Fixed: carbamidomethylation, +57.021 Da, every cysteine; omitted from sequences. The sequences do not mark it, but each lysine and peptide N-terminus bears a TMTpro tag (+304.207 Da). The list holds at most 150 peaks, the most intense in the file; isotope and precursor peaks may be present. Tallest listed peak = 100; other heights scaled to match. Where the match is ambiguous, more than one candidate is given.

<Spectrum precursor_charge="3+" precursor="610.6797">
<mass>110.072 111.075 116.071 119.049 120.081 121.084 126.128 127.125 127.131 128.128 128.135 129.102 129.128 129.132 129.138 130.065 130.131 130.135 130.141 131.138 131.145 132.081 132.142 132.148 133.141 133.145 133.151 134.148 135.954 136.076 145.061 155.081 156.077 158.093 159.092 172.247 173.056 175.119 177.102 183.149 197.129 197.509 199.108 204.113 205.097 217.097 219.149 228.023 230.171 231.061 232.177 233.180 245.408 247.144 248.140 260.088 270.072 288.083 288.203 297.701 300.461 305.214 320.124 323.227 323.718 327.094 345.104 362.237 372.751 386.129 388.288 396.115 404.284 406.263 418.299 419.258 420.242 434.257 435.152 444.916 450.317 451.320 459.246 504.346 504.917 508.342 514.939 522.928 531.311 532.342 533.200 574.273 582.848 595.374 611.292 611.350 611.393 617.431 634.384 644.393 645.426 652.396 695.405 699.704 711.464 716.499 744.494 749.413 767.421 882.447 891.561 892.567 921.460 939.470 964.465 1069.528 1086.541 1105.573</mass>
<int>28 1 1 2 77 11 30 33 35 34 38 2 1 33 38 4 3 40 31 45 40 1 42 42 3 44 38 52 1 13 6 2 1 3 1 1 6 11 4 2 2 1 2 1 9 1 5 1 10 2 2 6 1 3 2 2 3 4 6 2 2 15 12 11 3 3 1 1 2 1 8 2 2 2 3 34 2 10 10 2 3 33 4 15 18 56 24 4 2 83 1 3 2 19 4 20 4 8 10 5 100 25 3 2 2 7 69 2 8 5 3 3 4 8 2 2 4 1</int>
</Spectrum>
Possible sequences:
1. NILVFGDDGSGK - 99%
Mods: only the fixed ones
Elemental formula: C69[13C]14H134N16[15N]4O25
Calculated monoisotopic mass: 1829.0180 Da
Cleavages seen: 11 of 11
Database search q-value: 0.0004
From protein: Dynein light intermediate chain (DYNC1LI2, A0A9F5II06)
Taxon: Python bivittatus
Observed mass: 1829.017 Da
Marked peaks: 451.320 y1+ | 508.342 y2+ | 595.374 y3+ | 652.396 y4+ | 767.421 y5+ | 882.447 y6+ | 939.470 y7+ | 1086.541 y8+ | 419.258 b1+ | 532.342 b2+ | 645.426 b3+ | 744.494 b4+ | 891.561 b5+ | 634.384 y4-H2O+ | 749.413 y5-H2O+ | 921.460 y7-H2O+ | 504.346 a2+ | 617.431 a3+ | 716.499 a4+ | 145.061 internal-GS | 173.056 internal-GD | 177.102 internal-FG-CO | 205.097 internal-FG | 219.149 internal-VF-CO | 231.061 internal-DD | 247.144 internal-VF | 260.088 internal-DGS | 288.083 internal-GDD | 320.124 internal-FGD | 345.104 internal-GDDG | 435.152 internal-FGDD | 120.081 imm F | 305.214 whole tag | 126.128 reporter ion | 127.125 reporter ion | 127.131 reporter ion | 128.128 reporter ion | 128.135 reporter ion | 129.128 reporter ion | 129.132 reporter ion | 129.138 reporter ion | 130.131 reporter ion | 130.135 reporter ion | 130.141 reporter ion | 131.138 reporter ion | 131.145 reporter ion | 132.142 reporter ion | 132.148 reporter ion | 133.141 reporter ion | 133.145 reporter ion | 133.151 reporter ion | 134.148 reporter ion | 121.084 imm F 13C

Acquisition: Origin (species): Python bivittatus. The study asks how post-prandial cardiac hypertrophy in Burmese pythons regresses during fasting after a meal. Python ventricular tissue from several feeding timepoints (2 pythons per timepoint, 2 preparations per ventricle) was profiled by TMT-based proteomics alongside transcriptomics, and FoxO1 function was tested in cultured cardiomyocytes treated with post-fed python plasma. Recorded for this sample: material: heart ventricle tissue; mixed: pooled feeding timepoints (TMT multiplex). Digestion of the proteins employed trypsin. Instrument for these spectra: Q Exactive HF-X. The software merged each recognised isotope cluster into one peak at charge 1.